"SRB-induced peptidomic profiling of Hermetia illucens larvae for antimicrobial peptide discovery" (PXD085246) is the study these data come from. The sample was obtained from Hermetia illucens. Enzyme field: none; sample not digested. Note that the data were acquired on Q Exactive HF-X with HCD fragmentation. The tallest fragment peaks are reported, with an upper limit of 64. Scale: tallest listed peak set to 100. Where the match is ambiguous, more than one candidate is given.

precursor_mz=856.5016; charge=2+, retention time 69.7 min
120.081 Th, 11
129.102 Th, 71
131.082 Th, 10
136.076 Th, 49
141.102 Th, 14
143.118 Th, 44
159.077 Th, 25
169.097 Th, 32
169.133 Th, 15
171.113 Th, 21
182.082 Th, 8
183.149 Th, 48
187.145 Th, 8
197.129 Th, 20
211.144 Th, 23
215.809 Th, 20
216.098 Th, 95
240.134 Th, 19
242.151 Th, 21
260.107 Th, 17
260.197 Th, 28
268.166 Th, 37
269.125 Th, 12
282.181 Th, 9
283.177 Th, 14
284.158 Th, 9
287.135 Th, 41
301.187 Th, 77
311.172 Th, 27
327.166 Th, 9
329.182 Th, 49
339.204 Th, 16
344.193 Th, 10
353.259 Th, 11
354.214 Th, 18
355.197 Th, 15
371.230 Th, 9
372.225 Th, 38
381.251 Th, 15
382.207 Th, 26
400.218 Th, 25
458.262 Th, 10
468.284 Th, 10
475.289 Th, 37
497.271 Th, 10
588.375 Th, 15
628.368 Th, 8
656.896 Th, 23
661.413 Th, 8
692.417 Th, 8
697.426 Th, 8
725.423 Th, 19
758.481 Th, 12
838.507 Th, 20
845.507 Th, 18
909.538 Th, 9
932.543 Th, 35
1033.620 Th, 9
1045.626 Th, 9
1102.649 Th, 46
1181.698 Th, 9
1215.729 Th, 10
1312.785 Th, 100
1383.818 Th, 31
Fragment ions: y2 at 260.197, y4 at 475.289, y5 at 588.375, y7 at 758.481, y8 at 845.507, y9 at 932.543, y10 at 1045.626, y11 at 1102.649, y12 at 1215.729, y13 at 1312.785, y13(2+) at 656.896, y14 at 1383.818, y14(2+) at 692.417, b2 at 159.077, b3 at 216.098, b4 at 329.182, b5 at 400.218, b6 at 497.271, y3-17 at 371.230, y4-17 at 458.262, b4-18 at 311.172, b5-18 at 382.207, a2 at 131.082, a4 at 301.187, a5 at 372.225, internal-AP-28 at 141.102, internal-GL-28 at 143.118, internal-AP at 169.097, internal-GL at 171.113, internal-PI-28 at 183.149, internal-PI at 211.144, internal-AGL at 242.151, internal-PIG at 268.166, internal-LAP at 282.181, internal-GLAP at 339.204, internal-SQK at 344.193, internal-PIGL at 381.251, internal-PIGLS at 468.284
Best hit: SAGLAPIGLSSGLLSQKL
Posterior probability: 50%
Alternatives: SAGIAPIGLSSGLISQKL (prob. 50%)
These differ only by I and L, which have the same mass.
Observed mass: 1710.989 Da